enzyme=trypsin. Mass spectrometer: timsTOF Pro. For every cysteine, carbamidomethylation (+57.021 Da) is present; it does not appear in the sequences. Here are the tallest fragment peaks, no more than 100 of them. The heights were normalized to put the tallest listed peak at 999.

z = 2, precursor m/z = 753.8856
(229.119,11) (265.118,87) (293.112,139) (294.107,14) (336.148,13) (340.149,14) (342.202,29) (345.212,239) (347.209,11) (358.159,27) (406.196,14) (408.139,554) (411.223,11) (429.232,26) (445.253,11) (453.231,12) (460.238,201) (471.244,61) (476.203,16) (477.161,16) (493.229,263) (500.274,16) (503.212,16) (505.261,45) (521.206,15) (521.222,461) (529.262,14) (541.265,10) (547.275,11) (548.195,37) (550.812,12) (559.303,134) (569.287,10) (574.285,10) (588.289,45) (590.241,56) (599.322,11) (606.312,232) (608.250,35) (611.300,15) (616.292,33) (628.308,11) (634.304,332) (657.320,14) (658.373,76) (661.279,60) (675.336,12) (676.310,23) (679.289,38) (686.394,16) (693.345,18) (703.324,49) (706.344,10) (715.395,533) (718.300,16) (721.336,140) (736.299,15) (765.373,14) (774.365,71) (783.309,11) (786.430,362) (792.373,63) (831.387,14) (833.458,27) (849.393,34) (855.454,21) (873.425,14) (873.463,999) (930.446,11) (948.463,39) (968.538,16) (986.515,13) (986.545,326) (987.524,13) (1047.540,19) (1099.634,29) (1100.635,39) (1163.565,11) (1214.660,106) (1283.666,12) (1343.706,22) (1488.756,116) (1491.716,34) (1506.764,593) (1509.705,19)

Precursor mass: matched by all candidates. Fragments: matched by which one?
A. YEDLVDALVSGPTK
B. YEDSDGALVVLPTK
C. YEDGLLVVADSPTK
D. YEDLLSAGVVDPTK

D, i.e. YEDLLSAGVVDPTK. A count of matched b and y ions gives 8 for A, 6 for B, 7 for C and 20 for D.

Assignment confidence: high
Labelled peaks: 229.119 (int. DL), 265.118 (a2), 293.112 (b2), 340.149 (int. EDL-18), 342.202 (int. DLL), 345.212 (y3), 358.159 (int. EDL), 408.139 (b3), 411.223 (int. VVDP), 429.232 (int. DLLS), 460.238 (y4), 471.244 (int. EDLL), 493.229 (a4), 503.212 (b4-18), 521.222 (b4), 559.303 (y5), 599.322 (y12-17^2), 606.312 (a5), 616.292 (b5-18), 634.304 (b5), 658.373 (y6), 693.345 (a6), 703.324 (b6-18), 715.395 (y7), 721.336 (b6), 774.365 (b7-18), 786.430 (y8), 792.373 (b7), 831.387 (b8-18), 849.393 (b8), 855.454 (y9-18), 873.463 (y9), 930.446 (b9-18), 948.463 (b9), 968.538 (y10-18), 986.545 (y10), 1047.540 (b10), 1099.634 (y11), 1100.635 (y11 M+1), 1214.660 (y12), 1343.706 (y13), 1506.764 (parent)